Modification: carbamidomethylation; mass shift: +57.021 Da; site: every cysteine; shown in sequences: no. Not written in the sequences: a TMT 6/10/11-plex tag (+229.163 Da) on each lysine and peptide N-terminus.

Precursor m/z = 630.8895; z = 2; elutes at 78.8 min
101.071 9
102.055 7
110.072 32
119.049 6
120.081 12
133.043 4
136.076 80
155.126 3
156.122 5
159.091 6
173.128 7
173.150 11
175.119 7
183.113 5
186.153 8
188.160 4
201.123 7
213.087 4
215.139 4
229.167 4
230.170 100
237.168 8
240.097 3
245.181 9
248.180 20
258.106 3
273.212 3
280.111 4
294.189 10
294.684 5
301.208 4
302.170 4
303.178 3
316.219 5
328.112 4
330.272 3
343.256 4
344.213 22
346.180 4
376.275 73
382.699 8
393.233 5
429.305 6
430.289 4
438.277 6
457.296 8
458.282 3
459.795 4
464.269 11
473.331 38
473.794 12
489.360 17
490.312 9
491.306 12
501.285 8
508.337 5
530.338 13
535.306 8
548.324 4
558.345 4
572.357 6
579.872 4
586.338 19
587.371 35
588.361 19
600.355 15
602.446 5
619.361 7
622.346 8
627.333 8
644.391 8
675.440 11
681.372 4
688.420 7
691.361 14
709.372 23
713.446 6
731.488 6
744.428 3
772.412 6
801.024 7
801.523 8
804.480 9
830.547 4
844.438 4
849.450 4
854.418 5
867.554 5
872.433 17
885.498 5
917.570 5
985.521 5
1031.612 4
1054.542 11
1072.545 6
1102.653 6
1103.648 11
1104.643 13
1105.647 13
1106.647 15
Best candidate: GGLEWLK (highly likely, 95%)
Modified residues: only the fixed ones; Chemical formula: C54[13C]8H99N11[15N]2O14; Calculated mass: 1259.7644 Da; Mass error: +0.1 ppm; Backbone bonds with an ion: 5 of 6; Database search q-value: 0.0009; From protein: Chloride channel protein (CLCNK, A0A8C0Q3H4); Residues: 66-72; Residues whose order the peaks leave open: G1-G2
Peaks accounted for:
tag ion 230.170
y1 376.275
b2 344.213
b4 586.338
y2 489.360
y3 675.440
y4 804.480
b3 457.296
imm(E) 102.055
a3 429.305
imm(W) 159.091
b5 772.412
b6 885.498
a2 316.219
y5 917.570
a4 558.345
a5 744.428

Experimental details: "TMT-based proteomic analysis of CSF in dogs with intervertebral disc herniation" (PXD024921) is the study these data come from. Derived from Canis lupus familiaris. CSF proteins (35 µg) reduced, alkylated, acetone-precipitated, trypsin-digested, TMT 10-plex labelled with pooled internal standard (131); nano-LC on 50 cm PepMap C18, 120 min gradient, Q Exactive Plus positive DDA Top8. Sample conditions: material: cerebrospinal fluid; multiplexed groups: intervertebral disc herniation and healthy control, with pooled internal standard. enzyme=trypsin. Instrument: Q Exactive Plus.